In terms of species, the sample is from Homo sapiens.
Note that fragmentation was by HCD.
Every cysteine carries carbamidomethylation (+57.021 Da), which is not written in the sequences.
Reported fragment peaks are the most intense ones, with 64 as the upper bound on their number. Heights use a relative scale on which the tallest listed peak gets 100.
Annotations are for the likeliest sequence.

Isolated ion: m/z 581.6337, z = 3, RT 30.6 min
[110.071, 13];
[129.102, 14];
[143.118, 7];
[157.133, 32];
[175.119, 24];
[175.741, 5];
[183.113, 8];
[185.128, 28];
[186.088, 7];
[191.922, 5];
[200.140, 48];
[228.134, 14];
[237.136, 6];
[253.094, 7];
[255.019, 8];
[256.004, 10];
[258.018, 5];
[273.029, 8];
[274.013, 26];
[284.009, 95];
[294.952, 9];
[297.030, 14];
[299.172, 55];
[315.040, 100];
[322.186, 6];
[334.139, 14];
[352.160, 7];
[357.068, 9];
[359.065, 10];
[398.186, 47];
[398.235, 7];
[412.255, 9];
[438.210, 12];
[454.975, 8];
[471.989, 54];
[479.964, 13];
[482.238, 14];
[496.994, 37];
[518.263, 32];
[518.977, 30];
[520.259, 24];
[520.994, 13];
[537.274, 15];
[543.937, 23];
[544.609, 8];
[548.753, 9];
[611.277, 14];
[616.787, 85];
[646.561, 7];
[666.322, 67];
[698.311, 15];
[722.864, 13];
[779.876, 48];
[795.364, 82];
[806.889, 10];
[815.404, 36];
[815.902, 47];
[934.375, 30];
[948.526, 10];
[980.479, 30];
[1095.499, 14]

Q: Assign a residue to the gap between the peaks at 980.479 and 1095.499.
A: The gap is 115.020, which matches aspartate (D), residue mass 115.027.

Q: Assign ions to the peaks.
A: y1 +R 175.119 | y4 +GSY 482.238 | y5 +E 611.277 | y6 +S 698.311 | y7 +P 795.364 | y7++ 398.186 | y9 +GK 980.479 | y10 +D 1095.499 | y11++ +H 616.787 | y12++ +V 666.322 | y13++ +I 722.864 | y14+++ +N 520.259 | y15++ +A 815.404 | y15+++ 543.937 | b2 +IA 185.128 | b3 +N 299.172 | b4 +I 412.255 | b9 948.526 | y15-NH3++ 806.889 | a2 157.133 | internal-AN 186.088 | internal-NI-CO 200.140 | internal-NI 228.134 | internal-VH 237.136 | internal-HD 253.094 | internal-VHD 352.160 | internal-HDGK 438.210 | imm(H) 110.071 | y15++ iso1 815.902

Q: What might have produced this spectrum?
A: IANIVHDGKPSEGSYR
Posterior probability: 99%
Also possible: none in contention